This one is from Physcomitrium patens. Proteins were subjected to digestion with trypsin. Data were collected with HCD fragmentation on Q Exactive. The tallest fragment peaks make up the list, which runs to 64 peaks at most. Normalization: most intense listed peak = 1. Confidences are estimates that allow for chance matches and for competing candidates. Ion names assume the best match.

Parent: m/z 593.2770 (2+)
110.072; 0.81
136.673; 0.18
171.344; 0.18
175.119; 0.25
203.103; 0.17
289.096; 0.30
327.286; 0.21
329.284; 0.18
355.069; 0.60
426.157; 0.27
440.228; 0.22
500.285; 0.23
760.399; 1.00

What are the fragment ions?
175.12 y1 +R; 500.29 y4 +PVE; 760.40 y6 +PY; 289.10 b2 +C[Carbamidomethyl]Q; 426.16 b3 +H; 440.23 y7-H2O^2; 110.07 immonium H

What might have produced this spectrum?
C[Carbamidomethyl]QHPYPVER
Assignment confidence: almost certain

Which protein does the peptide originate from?
Ure2p class glutathione S-transferase (Ure2p1, A9TVV6), residues 127 to 135; number of other genes with the same peptide: 1.